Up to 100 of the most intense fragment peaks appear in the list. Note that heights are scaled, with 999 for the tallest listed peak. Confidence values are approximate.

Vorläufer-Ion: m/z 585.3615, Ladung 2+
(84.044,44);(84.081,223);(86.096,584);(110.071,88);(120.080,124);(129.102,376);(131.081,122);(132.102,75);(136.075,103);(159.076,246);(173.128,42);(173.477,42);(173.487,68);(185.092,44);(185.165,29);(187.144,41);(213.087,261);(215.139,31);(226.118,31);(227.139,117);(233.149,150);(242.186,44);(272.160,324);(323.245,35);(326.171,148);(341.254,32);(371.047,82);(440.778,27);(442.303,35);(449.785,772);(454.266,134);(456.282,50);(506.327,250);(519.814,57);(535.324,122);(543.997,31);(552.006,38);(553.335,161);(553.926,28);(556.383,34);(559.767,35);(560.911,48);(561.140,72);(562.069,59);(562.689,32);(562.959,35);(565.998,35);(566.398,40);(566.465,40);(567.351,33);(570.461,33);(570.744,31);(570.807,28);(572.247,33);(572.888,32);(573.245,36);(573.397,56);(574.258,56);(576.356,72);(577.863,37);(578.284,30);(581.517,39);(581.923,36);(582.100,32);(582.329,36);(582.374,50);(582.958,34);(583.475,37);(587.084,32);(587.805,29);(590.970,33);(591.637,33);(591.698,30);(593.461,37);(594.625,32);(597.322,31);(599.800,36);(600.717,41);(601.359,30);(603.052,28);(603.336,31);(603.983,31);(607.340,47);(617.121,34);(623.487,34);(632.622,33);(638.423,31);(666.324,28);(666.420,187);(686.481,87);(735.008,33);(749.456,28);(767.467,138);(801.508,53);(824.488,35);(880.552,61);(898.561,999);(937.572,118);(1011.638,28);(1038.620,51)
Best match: SALPDIKVLTL
Confidence in the match: 0.99
Modifications: none
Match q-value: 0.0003
Measured neutral mass: 1168.708 Da
Ion assignments:
y1+ +L	132.102
y2+ +T	233.149
y5+ +KVL	573.397
y6+ +I	686.481
y7+ +D	801.508
y8+ +P	898.561
y8++	449.785
y9+ +L	1011.638
y9++	506.327
b2+ +SA	159.076
b3+ +L	272.160
b6+ +PDI	597.322
b8+ +KV	824.488
b9+ +L	937.572
b10+ +T	1038.620
b10++	519.814
y2-H2O+	215.139
y8-H2O+	880.552
y8-H2O++	440.778
a2+	131.081
prec-H2O++	576.356
int PD-CO	185.092
int PD	213.087
int IK	242.186
int LPD	326.171
int IKV	341.254
int KVLT	442.303
int PDIK	454.266
int DIKV	456.282
int PDIKV	553.335
int PDIKVL	666.420
immonium K-NH3	84.081
immonium L/I	86.096

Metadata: In terms of species, the sample is from Homo sapiens. Recorded for this sample: run type: fraction series; strain: SK-N-MC expressing HLA-A*02:01; material: cells; health: Ewing sarcoma; treatment: interferon gamma; dose: 100 IU/mL; time: 24 h; extract: HLA class I peptides (bb7.2 immunoprecipitation); fraction: 3. Which protease was used? None; the peptides were measured undigested. Instrument and fragmentation method: Orbitrap Fusion, HCD.